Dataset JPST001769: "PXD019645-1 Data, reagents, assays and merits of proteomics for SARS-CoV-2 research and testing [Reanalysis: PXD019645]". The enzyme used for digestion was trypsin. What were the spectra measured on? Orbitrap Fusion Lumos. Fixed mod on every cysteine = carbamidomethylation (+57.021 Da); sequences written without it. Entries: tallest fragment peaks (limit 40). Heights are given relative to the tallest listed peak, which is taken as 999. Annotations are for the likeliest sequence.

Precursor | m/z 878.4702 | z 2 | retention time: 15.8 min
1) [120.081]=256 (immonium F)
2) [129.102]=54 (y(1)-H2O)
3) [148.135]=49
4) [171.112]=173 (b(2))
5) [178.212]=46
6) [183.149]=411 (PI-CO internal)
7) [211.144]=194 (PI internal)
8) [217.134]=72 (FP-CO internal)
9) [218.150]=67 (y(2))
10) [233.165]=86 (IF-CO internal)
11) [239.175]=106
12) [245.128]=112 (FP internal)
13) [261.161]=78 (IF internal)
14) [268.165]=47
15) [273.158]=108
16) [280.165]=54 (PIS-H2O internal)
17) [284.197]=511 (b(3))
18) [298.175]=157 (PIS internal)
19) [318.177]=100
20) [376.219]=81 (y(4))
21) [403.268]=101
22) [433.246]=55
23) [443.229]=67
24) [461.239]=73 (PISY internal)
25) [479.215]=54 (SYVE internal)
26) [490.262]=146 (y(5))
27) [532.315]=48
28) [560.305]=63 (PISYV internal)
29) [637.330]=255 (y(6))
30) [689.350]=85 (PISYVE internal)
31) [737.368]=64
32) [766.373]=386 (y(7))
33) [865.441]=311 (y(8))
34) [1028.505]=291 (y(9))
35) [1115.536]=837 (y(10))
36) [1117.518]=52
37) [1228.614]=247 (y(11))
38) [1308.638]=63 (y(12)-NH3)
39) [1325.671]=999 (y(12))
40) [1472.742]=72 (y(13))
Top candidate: IGIFPISYVEFNSAAK
Confidence: 0.99
Mods: none
Chemical formula: C84H126N18O23
Intensity explained: 88%
Bond coverage: 12 of 15
Stretches of unproven order: I1-G2, S13-A14, A15-K16